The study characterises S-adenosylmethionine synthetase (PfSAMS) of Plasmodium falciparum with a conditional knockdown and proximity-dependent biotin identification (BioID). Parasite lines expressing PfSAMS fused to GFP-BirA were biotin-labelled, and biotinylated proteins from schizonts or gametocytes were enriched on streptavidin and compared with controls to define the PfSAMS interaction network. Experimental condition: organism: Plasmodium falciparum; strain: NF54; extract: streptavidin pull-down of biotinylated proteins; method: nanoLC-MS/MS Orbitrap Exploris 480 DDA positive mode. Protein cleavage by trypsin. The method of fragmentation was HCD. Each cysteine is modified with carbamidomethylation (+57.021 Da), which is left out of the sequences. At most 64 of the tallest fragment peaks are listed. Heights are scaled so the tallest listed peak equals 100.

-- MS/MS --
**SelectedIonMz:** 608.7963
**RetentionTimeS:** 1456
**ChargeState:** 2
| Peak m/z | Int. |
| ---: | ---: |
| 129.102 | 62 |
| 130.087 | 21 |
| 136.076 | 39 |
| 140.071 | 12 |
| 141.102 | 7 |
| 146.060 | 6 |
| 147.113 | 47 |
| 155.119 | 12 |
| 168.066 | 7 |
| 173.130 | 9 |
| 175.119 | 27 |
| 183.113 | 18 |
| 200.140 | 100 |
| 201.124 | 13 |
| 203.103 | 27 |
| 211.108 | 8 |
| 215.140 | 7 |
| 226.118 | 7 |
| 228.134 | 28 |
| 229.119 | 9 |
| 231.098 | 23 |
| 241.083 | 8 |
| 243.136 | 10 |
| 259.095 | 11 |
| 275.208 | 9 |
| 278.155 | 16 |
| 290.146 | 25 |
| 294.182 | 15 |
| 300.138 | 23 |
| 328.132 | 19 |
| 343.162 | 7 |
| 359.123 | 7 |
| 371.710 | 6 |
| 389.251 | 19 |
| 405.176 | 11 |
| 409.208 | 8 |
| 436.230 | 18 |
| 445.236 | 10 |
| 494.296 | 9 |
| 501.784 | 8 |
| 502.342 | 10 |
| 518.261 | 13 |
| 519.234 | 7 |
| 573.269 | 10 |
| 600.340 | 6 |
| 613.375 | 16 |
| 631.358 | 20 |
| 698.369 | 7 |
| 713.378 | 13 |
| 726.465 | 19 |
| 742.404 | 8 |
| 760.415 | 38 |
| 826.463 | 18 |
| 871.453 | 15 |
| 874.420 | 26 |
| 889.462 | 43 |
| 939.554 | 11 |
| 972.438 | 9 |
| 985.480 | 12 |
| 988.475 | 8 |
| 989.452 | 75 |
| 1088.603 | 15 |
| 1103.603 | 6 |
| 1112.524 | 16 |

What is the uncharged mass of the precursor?
It comes to 1215.578 Da, via (m/z − 1.00728) × 2.

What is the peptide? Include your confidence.
NIDNELIDDR
Confidence: 0.99

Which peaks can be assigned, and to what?
y1 = 175.119 | a2 = 200.140 | b2-NH3 = 211.108 | b2 = 228.134 | y2 = 290.146 | b3 = 343.162 | internal DNE = 359.123 | y3 = 405.176 | y4 = 518.261 | y7 = 874.420 | y8-NH3 = 972.438 | y8 = 989.452

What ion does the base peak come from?
That's a2 at m/z 200.140, in other words the first 2 residues (NI), charge 1+, minus CO.

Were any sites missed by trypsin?
None present.

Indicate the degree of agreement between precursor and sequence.
Calculated m/z: 608.7938; error: +4.0 ppm.